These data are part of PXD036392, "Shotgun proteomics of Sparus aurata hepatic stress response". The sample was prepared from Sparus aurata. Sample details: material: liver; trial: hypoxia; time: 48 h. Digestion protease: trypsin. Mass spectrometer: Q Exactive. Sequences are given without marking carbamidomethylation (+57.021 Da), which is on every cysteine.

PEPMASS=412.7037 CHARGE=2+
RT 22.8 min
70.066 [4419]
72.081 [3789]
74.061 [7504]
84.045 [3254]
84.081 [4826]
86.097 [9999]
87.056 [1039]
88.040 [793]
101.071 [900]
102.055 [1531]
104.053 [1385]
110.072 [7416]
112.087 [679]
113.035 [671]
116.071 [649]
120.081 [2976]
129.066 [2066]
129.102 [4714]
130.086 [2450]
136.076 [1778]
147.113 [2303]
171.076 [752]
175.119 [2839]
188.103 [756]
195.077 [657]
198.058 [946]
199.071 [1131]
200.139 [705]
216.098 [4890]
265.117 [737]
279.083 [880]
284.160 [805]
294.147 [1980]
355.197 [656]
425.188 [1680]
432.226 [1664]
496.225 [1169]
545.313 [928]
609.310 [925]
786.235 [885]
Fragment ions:
y1 +K	147.113
y2 +M[+15.9949]	294.147
y3 +M	425.188
y4 +A	496.225
y5 +L	609.310
b2 +TN	216.098
y1-H2O	129.102
y1-NH3	130.086
y4-CH4SO	432.226
y5-CH4SO	545.313
b2-NH3	199.071
a1	74.061
a2	188.103
int. MM[+15.9949]	279.083
immonium K-NH3	84.081
immonium L/I	86.097
immonium N	87.056
immonium M	104.053
ID: TNLAMM[+15.9949]K
Reliability: probable
Calculated mass: 823.3932 Da
Mass error: -0.4 ppm
Intensity explained: 56%
Measured neutral mass: 823.393 Da
Order taken from the database: T1-N2